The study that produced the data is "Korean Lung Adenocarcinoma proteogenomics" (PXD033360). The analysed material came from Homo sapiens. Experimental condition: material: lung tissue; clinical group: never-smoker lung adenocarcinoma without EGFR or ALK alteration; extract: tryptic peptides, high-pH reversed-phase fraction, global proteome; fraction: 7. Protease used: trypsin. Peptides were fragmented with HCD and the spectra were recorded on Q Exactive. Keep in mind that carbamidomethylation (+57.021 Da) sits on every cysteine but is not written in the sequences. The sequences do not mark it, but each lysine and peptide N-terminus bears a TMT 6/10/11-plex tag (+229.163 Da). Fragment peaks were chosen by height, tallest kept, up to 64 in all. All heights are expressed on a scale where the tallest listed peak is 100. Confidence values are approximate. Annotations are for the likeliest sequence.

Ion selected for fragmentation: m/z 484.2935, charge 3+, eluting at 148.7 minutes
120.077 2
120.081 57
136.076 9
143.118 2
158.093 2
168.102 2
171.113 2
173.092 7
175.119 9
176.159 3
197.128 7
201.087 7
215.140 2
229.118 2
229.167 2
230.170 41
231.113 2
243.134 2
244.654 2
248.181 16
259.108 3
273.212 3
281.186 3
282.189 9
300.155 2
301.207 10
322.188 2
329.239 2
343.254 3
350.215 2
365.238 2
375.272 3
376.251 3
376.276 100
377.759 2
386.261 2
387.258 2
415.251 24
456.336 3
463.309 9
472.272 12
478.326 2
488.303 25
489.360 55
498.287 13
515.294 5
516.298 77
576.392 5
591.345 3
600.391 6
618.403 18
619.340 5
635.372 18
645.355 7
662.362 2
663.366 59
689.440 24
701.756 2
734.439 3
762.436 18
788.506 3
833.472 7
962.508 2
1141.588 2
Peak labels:
376.276  y1 +K
489.360  y2 +L
618.403  y3 +E
689.440  y4 +A
788.506  y5 +V
301.207  b1 +A
415.251  b2 +N
516.298  b3 +T
663.366  b4 +F
762.436  b5 +V
833.472  b6 +A
962.508  b7 +E
600.391  y3-18
498.287  b3-18
645.355  b4-18
273.212  a1
387.258  a2
488.303  a3
635.372  a4
734.439  a5
143.118  int. VA-28
171.113  int. VA
173.092  int. AE-28
201.087  int. AE
215.140  int. EL-28
243.134  int. EL
300.155  int. VAE
120.081  immonium F
230.170  whole tag
Candidates:
* ANTFVAELK | high
Elemental formula: C61[13C]8H113N13[15N]2O18
Bond coverage: 8 of 8
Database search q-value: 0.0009
Protein match: Malate dehydrogenase, mitochondrial (MDH2, P40926)
Protein positions: 177-185